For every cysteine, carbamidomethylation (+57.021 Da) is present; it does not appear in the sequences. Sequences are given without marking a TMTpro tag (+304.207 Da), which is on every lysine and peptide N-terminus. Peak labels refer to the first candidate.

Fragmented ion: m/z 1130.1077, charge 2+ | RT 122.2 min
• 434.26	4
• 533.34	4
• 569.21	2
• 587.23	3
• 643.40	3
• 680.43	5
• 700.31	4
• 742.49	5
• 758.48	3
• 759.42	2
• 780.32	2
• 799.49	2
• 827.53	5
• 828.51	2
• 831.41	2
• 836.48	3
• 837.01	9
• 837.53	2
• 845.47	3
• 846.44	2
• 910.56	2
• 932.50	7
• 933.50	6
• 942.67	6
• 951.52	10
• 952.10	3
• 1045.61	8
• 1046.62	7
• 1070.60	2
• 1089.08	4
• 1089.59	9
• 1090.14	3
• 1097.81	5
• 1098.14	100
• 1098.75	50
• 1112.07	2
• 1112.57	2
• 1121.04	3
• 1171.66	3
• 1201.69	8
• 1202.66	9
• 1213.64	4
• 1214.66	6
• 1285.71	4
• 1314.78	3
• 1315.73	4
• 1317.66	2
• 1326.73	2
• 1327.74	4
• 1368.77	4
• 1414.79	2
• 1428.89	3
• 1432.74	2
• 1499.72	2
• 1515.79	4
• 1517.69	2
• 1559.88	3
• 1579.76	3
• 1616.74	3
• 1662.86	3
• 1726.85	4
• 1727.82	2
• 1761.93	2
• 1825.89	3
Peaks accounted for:
- y5, 643.40
- y6, 742.49
- y8, 942.67
- y11, 1285.71
- y12, 1432.74
- y13, 1579.76
- y15, 1825.89
- b1, 434.26
- b2, 533.34
- b3, 680.43
- b4, 827.53
- b8, 1317.66
- b10, 1517.69
- b11, 1616.74
- y12-H2O, 1414.79
- b10-H2O, 1499.72
- a4, 799.49
- b4 isotope, 828.51
Best match: EVFFM[Oxidation]NTQSIVQLVQR
Match confidence: probable, 90%
Calculated monoisotopic mass: 2258.2054 Da
Error: -2.0 ppm
Bond coverage: 8 of 15
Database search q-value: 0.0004
Precursor neutral mass: 2258.201 Da
Order not fixed by the main ion series: N6-Q8, S9-I10, Q12-R16

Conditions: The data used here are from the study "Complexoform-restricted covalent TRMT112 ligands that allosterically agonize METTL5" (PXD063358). The sample comes from Homo sapiens. The sample: strain: Ramos; material: cells; extract: streptavidin enrichment of probe-labelled proteins (protein-directed ABPP); method: TMT multiplex, MS3, Orbitrap; multiplexed conditions: DMSO or competitors FWG-1A, FWG-1B, FWG-2A, FWG-2B (50 µM, 3 h) followed by alkyne probes FWG-3A, FWG-3B, FWG-4A, FWG-4B (10 µM, 1 h); fraction: 10. The peptides come from proteins digested with trypsin. Ions fragmented via CID. Expect fragment mass errors of up to 0.5 m/z.